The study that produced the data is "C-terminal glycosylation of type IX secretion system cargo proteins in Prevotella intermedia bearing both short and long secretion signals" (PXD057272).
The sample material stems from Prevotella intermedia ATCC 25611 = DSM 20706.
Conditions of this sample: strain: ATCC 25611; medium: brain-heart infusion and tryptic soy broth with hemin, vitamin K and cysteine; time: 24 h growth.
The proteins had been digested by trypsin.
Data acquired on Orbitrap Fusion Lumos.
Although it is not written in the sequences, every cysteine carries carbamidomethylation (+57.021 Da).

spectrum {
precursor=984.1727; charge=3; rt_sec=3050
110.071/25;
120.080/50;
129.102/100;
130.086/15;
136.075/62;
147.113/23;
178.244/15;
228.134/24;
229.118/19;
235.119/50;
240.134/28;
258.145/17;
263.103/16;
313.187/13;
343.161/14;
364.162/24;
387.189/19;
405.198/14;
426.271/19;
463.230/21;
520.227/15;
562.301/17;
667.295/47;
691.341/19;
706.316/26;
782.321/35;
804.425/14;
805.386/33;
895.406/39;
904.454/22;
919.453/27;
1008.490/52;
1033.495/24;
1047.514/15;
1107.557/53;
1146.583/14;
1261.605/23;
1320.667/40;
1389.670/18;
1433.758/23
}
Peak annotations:
147.113 y1 +K
405.198 y3 +EE
520.227 y4 +D
667.295 y5 +F
782.321 y6 +D
895.406 y7 +L
1008.490 y8 +I
1107.557 y9 +V
1320.667 y11 +NV
1433.758 y12 +I
228.134 b2 +IN
343.161 b3 +D
706.316 b6 +PHE
805.386 b7 +V
904.454 b8 +V
1033.495 b9 +E
1146.583 b10 +L
1261.605 b11 +D
1389.670 b12 +Q
129.102 y1-H2O
130.086 y1-NH3
258.145 y2-H2O
387.189 y3-H2O
229.118 int(EV)
235.119 int(PH)
263.103 int(DF)
313.187 int(NVV)
364.162 int(PHE)
426.271 int(INVV)
463.230 int(PHEV)
562.301 int(PHEVV)
691.341 int(PHEVVE)
110.071 immonium H
120.080 immonium F
Interpretation: INDPHEVVELDQKINVVILDFDEEK
Match probability: 99%
Modified residues: none | Formula: C131H208N32O45 | Calculated mass: 2949.4971 Da | Intensity explained: 86% | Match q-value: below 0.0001 | Precursor neutral mass: 2949.496 Da